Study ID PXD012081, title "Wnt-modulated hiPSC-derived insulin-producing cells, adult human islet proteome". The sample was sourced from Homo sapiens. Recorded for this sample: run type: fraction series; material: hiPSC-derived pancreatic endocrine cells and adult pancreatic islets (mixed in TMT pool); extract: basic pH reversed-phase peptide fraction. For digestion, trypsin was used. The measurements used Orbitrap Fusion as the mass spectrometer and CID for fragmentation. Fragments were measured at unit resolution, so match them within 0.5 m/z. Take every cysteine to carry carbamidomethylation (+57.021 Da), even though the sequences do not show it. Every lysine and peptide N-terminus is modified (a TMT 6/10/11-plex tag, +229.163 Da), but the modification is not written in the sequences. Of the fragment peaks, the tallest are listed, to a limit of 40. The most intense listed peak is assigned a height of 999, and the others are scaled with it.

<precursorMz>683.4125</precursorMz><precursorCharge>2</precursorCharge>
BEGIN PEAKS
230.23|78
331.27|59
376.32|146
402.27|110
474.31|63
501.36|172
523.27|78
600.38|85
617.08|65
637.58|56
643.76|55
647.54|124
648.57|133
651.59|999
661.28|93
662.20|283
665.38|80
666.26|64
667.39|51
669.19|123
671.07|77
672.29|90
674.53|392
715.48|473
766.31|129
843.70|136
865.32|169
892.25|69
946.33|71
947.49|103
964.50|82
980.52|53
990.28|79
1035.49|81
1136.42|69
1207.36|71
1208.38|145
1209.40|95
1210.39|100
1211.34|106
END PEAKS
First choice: TAVVDGAFK (0.99)
Calculated mass: 1364.8069 Da; Precursor mass error: +2.6 ppm; Intensity explained: 58%; Observed mass: 1364.810 Da; Specificity: one end was not made by the enzyme
Ions assigned: 331.27 b1; 376.32 y1; 402.27 b2; 501.36 b3; 523.27 y2; 600.38 b4; 651.59 y4; 674.53 p-H2O++; 715.48 b5; 766.31 y5; 843.70 b7; 865.32 y6; 947.49 y7-NH3; 964.50 y7; 1035.49 y8